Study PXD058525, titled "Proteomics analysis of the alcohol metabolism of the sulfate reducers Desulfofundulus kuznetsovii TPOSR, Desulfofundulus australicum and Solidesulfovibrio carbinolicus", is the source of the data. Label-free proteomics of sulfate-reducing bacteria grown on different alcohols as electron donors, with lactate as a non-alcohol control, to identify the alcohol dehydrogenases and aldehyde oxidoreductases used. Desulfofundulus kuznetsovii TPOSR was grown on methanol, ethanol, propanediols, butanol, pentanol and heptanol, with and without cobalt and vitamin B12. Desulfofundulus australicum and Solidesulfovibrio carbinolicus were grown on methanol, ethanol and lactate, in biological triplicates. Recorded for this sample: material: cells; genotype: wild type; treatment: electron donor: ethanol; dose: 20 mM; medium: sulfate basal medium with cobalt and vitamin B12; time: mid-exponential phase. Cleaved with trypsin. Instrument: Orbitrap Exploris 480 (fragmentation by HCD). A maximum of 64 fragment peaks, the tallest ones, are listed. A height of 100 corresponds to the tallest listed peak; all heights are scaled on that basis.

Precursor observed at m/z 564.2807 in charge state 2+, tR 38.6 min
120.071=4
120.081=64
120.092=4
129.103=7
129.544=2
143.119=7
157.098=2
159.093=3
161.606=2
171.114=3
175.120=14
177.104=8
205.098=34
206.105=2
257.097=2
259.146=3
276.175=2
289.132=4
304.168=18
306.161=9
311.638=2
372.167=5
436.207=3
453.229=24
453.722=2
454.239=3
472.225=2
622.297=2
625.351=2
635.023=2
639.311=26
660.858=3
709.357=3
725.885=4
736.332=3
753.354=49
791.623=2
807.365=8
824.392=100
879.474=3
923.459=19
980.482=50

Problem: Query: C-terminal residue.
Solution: That is arginine (R).

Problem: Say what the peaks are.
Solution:
* 175.120 = y1
* 306.161 = y2
* 453.229 = y3
* 639.311 = y4
* 753.354 = y5
* 824.392 = y6
* 923.459 = y7
* 980.482 = y8
* 205.098 = b2
* 304.168 = b3
* 289.132 = y2-NH3
* 436.207 = y3-NH3
* 736.332 = y5-NH3
* 807.365 = y6-NH3
* 453.722 = y7-NH3++
* 472.225 = b5-NH3
* 177.104 = a2
* 276.175 = a3
* 129.103 = int GV-CO
* 143.119 = int VA-CO
* 157.098 = int GV
* 171.114 = int VA
* 372.167 = int ANW
* 120.081 = F immonium
* 159.093 = W immonium

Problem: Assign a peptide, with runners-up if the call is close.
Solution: FGVANWFMR [99%]

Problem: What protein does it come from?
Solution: NAD-dependent dehydratase (C3Y92_20260, A0A4P6HVQ3, Solidesulfovibrio carbinolicus), residues 204 to 212.

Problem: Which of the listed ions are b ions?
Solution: b2 and b3.

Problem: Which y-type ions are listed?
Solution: y1, y2, y3, y4, y5, y6, y7 and y8.

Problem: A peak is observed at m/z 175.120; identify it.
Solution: The ion at m/z 175.120 is y1, corresponding to the last residue (R), charge 1+.